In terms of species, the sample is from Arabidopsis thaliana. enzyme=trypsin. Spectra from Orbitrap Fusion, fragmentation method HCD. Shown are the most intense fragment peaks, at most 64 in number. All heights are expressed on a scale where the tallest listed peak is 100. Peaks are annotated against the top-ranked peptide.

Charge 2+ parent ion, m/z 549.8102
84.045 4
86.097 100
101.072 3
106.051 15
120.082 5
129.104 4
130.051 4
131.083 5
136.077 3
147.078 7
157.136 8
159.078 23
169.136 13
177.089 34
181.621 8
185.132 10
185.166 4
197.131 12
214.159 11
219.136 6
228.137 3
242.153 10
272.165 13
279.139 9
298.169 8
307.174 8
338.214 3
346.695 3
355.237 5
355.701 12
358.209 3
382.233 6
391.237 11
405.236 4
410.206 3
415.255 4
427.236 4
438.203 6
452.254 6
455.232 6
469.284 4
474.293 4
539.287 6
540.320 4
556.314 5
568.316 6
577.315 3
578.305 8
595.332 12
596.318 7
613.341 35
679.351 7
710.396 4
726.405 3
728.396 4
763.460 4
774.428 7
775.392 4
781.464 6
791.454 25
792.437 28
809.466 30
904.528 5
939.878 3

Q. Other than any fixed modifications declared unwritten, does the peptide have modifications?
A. No reportable modification.

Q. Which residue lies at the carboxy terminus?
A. S (serine).

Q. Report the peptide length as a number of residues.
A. 11 residues.

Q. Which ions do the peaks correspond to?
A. 86.097 L/I immonium, 613.341 b6, 177.089 y2, 809.466 b8, 792.437 b8-NH3, 791.454 b8-H2O, 159.078 y2-H2O, 106.051 y1, 169.136 int. PV-CO, 272.165 y3-H2O, 595.332 b6-H2O, 197.131 int. PV, 214.159 a2, 242.153 b2, 185.132 int. IA, 157.136 int. IA-CO, 596.318 b6-NH3, 781.464 a8, 452.254 b4-NH3, 539.287 b5-NH3, 355.237 b3, 556.314 b5, 904.528 b9-H2O, 469.284 b4, 84.045 Q-NH3 immonium, 710.396 b7, 101.072 a1, 338.214 b3-NH3, 228.137 int. IN

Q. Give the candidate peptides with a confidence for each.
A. QLINSGPVIAS
Confidence: high, 99%
Competing matches: none close

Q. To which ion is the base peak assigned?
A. m/z 86.097, ion L/I immonium, the immonium ion of leucine or isoleucine.

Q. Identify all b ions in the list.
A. b2, b3, b4, b5, b6, b7 and b8.

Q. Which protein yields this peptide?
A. T-complex protein 1 subunit zeta 1 (CCT6A, Q9M888), residues 506 to 516; number of other genes with the same peptide: 4.